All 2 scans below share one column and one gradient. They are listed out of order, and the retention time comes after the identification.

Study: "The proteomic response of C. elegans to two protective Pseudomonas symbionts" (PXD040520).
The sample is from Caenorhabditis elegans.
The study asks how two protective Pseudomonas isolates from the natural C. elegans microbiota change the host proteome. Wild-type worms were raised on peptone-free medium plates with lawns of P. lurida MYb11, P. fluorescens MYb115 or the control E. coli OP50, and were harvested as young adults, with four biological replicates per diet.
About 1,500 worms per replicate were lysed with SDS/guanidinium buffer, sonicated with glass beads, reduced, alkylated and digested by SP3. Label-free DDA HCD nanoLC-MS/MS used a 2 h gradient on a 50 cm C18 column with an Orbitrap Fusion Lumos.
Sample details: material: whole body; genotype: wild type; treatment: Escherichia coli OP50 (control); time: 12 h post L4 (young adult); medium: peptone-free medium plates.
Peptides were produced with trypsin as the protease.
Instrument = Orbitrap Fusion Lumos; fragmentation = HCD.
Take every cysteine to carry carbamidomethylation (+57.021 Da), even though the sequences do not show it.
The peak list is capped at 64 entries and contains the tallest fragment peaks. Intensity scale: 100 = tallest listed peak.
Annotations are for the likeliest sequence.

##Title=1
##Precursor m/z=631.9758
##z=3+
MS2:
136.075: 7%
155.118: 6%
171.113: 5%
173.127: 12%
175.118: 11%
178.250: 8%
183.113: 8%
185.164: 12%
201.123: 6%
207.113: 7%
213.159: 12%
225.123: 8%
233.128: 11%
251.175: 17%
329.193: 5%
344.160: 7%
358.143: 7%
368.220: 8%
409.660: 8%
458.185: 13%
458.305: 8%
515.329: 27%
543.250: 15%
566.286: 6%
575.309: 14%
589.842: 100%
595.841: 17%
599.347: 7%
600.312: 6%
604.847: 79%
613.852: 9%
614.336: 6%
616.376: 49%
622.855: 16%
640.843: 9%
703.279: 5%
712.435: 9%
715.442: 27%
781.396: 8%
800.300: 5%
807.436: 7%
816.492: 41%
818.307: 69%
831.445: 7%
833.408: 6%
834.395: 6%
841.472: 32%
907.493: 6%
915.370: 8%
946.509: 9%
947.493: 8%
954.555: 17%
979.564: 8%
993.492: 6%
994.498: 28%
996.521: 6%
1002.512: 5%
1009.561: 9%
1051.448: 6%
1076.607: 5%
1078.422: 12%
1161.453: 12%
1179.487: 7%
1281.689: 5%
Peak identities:
175.118,y1+ +R
458.305,y4+ +ALV
515.329,y5+ +G
616.376,y6+ +T
715.442,y7+ +V
816.492,y8+ +T
979.564,y9+ +Y
1076.607,y10+ +P
543.250,b5+
703.279,b6+ +C
818.307,b7+ +D
409.660,b7++
915.370,b8+ +P
458.185,b8++
1078.422,b9+ +Y
1179.487,b10+ +T
599.347,y6-NH3+
800.300,b7-H2O+
1161.453,b10-H2O+
136.075,immonium Y
Best candidate: RPSSN(deam)CDPYTVTGALVR (confidence 0.95)
tR = 86.7 min

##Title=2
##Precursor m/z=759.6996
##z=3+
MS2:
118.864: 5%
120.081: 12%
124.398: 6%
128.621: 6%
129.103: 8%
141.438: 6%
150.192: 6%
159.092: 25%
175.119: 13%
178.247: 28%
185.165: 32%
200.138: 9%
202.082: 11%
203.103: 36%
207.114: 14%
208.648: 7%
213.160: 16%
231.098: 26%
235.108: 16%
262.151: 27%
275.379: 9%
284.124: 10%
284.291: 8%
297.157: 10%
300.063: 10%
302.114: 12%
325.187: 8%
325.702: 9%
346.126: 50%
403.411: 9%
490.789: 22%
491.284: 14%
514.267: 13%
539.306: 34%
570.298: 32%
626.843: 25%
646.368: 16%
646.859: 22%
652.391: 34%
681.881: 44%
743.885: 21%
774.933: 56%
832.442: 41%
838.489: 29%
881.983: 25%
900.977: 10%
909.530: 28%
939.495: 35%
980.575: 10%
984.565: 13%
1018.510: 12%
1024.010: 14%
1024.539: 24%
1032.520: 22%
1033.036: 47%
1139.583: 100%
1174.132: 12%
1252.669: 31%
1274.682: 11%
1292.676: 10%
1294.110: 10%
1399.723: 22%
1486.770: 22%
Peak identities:
175.119,y1+ +R
539.306,y4+ +HNL
652.391,y5+ +L
838.489,y7+ +SV
909.530,y8+ +A
1139.583,y10+ +N(deam)D
570.298,y10++
1252.669,y11+ +L
626.843,y11++
1486.770,y13+ +SF
743.885,y13++
900.977,y16++ +SNL
1024.010,y18++ +DM
231.098,b2+ +TE
346.126,b3+ +D
203.103,a2+
185.165,int. VL-CO
202.082,int. SN
207.114,int. SF-CO
213.160,int. VL
235.108,int. SF
120.081,immonium F
Best candidate: TEDMSNLSFLN(deam)DASVLHNLR (confidence 0.95)
tR = 136.8 min